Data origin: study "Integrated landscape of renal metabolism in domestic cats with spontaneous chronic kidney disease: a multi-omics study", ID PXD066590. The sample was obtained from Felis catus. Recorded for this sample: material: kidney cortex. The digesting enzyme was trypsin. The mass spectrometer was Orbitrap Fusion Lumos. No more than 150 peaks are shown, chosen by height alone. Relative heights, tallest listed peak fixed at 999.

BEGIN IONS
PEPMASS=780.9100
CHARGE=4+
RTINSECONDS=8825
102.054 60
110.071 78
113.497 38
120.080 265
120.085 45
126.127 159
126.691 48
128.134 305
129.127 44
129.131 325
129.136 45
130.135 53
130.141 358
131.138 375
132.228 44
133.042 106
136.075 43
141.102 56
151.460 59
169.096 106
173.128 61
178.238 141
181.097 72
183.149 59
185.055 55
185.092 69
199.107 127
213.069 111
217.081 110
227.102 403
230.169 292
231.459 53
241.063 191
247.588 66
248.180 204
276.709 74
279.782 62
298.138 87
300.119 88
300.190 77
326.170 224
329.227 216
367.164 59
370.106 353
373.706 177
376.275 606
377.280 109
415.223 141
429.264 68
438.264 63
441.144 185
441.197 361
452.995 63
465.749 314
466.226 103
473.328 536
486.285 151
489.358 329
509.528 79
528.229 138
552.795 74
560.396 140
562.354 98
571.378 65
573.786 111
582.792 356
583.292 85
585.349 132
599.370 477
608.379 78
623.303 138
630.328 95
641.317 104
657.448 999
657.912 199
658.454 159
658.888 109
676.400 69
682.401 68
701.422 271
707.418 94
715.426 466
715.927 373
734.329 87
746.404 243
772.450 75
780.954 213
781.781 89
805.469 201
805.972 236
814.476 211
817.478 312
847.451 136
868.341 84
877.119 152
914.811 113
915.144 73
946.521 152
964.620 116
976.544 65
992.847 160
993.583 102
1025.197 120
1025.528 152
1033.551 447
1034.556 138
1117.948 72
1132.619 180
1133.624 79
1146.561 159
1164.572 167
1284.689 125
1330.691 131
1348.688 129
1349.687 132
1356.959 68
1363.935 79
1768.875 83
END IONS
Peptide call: [+229.1629]-AQGIM[+15.9949]TTDTLAPEVDSLVSEC[+57.0215]PALK[+229.1629] (99%)
Precursor error: -0.9 ppm
Matched intensity: 48%
Bond coverage: 15 of 24
Source protein: medium-chain acyl-CoA ligase (ACSM1, A0ABI7Z394)
Protein's organism: Felis catus
Annotation: 102.054 = E immonium, 126.127 = reporter ion, 128.134 = reporter ion, 129.127 = reporter ion, 129.131 = reporter ion, 129.136 = reporter ion, 130.135 = reporter ion, 130.141 = reporter ion, 131.138 = reporter ion, 133.042 = C(cam) immonium, 230.169 = whole tag, 298.138 = int. APE, 300.190 = int. SLV, 326.170 = int. PEV, 329.227 = y4^2, 376.275 = y1, 377.280 = y1 iso1, 415.223 = int. VDSL, 429.264 = b2, 441.197 = int. PEVD, 486.285 = b3, 489.358 = y2, 528.229 = int. PEVDS, 560.396 = y3, 571.378 = a4, 599.370 = b4, 641.317 = int. PEVDSL, 657.448 = y4, 658.454 = y4 iso1, 682.401 = b5-CH4SO, 746.404 = b5, 817.478 = y5, 847.451 = b6, 946.521 = y6, 1033.551 = y7, 1034.556 = y7 iso1, 1132.619 = y8, 1133.624 = y8 iso1, 1146.561 = b9-H2O, 1164.572 = b9, 1284.689 = b11-CH4SO, 1330.691 = b11-H2O, 1348.688 = b11, 1349.687 = b11 iso1